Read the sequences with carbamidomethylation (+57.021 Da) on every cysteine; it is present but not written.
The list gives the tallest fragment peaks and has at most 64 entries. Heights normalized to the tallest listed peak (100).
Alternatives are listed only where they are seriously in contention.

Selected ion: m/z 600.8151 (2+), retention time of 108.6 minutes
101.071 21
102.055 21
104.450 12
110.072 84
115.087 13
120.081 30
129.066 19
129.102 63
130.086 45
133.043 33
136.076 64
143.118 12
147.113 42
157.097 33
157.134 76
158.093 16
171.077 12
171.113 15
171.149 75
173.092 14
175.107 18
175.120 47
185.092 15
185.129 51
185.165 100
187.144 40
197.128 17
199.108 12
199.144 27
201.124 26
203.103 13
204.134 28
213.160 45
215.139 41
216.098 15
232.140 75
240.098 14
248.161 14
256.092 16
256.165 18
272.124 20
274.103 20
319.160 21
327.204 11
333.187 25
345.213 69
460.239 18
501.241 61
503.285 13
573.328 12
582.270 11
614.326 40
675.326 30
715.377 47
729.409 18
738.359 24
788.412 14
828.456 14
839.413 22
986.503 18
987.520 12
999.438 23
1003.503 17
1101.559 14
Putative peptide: VGDTLTIGPDGR (high, 99%)
Modified residues: none; Precursor error: +0.9 ppm; Protein: sn-glycerol-3-phosphate import ATP-binding protein UgpC (ugpC, Q7WID6); Species: Bordetella bronchiseptica; Measured neutral mass: 1199.616 Da; Order not shown by the fragments: G8-D10
Peak annotations:
129.102,a2
157.097,b2
158.093,y1-17
175.120,y1
232.140,y2
256.092,GDT-18 internal
272.124,b3
274.103,GDT internal
501.241,y5
614.326,y6
715.377,y7
828.456,y8
1101.559,y11

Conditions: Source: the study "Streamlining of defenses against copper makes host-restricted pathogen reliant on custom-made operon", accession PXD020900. The sample was sourced from Bordetella bronchiseptica. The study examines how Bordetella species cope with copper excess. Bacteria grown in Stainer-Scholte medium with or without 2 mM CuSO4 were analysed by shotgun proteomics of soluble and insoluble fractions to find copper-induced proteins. Cleaved with trypsin. The data come from Q Exactive.